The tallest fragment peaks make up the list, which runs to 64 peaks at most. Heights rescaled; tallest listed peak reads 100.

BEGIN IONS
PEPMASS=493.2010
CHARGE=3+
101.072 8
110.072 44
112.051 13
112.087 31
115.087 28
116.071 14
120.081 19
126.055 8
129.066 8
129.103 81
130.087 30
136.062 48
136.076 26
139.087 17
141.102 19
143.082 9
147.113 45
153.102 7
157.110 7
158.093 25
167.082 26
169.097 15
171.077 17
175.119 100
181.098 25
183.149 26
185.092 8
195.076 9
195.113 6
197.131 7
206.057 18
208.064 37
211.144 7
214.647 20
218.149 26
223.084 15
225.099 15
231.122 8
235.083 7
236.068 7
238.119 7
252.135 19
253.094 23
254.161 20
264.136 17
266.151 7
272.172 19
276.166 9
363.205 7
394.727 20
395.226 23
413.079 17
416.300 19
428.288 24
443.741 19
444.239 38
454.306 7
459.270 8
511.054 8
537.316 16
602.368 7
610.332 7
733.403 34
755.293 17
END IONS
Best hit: KEES(ph)DS(ph)DVPIAK
Conf.: probable, 90%
Competing matches: none
Mods: phosphorylation on S4 and phosphorylation on S6 | Formula: C55H94N14O29P2 | Error: +1.7 ppm | Explained intensity: 18% | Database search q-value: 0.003 | Species: Neurospora crassa
Peak assignments:
y1-H2O: 129.10
y1-NH3: 130.09
y1: 147.11
b3-H2O 2+: 185.09
y4 2+: 214.65
y2: 218.15
y4: 428.29

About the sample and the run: This sample is of Neurospora crassa origin. Cleaved with trypsin. Spectrometer: Q Exactive.